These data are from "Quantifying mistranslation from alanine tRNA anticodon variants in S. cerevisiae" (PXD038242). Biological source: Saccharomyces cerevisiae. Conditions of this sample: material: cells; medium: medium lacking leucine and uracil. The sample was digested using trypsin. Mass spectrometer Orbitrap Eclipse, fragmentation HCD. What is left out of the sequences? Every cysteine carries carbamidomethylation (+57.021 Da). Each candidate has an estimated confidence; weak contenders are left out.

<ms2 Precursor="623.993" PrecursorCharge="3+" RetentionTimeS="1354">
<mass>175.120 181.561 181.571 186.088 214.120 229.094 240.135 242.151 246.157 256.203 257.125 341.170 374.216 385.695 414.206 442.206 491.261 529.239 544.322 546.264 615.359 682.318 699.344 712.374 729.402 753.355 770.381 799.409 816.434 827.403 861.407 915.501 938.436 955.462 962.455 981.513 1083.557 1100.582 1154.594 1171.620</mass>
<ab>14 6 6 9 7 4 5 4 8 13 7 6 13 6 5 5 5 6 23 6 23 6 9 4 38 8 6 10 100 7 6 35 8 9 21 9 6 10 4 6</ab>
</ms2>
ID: VNNNSK(ac)AGQVSNAK(ac)QAR (good)
Monoisotopic mass: 1868.9453 Da; Intensity explained: 84%; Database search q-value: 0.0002
Peaks accounted for:
- 175.120: y1
- 246.157: y2
- 374.216: y3
- 544.322: y4
- 615.359: y5
- 729.402: y6
- 816.434: y7
- 915.501: y8
- 1100.582: y10
- 1171.620: y11
- 214.120: b2
- 442.206: b4
- 529.239: b5
- 699.344: b6
- 770.381: b7
- 385.695: b7^2+
- 827.403: b8
- 414.206: b8^2+
- 955.462: b9
- 712.374: y6-17
- 799.409: y7-17
- 1083.557: y10-17
- 1154.594: y11-17
- 682.318: b6-17
- 341.170: b6-18^2+
- 753.355: b7-17
- 938.436: b9-17
- 186.088: internal GQ
- 229.094: internal NN
- 242.151: internal K(ac)A
- 257.125: internal AGQ